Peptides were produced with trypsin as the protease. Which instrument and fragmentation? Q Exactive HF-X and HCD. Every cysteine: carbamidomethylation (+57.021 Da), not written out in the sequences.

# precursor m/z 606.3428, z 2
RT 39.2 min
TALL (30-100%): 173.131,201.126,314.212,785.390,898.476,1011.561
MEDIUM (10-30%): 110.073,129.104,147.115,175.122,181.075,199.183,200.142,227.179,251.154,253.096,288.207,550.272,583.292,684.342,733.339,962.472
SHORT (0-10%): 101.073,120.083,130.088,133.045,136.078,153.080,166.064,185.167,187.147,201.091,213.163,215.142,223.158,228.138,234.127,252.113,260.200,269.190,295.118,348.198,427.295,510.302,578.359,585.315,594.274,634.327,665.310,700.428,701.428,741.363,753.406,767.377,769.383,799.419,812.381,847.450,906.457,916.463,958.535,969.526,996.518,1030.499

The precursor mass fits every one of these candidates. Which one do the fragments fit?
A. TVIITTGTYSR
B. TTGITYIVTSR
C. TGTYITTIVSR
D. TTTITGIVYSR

It is A, TVIITTGTYSR.

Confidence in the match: almost certain
Ions assigned: 175.12 (y1), 583.29 (y5), 684.34 (y6), 785.39 (y7), 898.48 (y8), 1011.56 (y9), 201.13 (b2), 314.21 (b3), 427.30 (b4), 767.38 (y7-H2O), 173.13 (a2), 185.17 (internal VI-CO), 187.15 (internal IT-CO), 199.18 (internal II-CO), 213.16 (internal VI), 215.14 (internal IT), 227.18 (internal II), 136.08 (immonium Y)